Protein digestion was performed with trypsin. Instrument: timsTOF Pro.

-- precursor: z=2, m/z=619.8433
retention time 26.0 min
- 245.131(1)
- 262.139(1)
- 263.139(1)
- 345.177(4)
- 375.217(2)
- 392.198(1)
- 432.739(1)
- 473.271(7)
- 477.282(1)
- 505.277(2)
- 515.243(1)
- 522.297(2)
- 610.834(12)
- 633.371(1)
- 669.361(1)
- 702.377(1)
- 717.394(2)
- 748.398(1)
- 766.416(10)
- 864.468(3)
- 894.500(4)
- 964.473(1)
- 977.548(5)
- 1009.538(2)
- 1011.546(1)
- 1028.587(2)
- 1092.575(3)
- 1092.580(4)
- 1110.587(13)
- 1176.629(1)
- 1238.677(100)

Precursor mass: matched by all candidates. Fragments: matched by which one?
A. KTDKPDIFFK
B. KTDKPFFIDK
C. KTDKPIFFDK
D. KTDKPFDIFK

The answer is B.

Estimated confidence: 99%
Marked peaks: 262.139 -> y2, 345.177 -> b3, 375.217 -> y3, 392.198 -> internal PFF, 432.739 -> b7(2+), 473.271 -> b4, 505.277 -> y8(2+), 522.297 -> y4, 610.834 -> prec-H2O(2+), 669.361 -> y5, 717.394 -> b6, 748.398 -> y6-H2O, 766.416 -> y6, 864.468 -> b7, 894.500 -> y7, 977.548 -> b8, 1009.538 -> y8, 1092.575 -> b9, 1110.587 -> y9, 1238.677 -> prec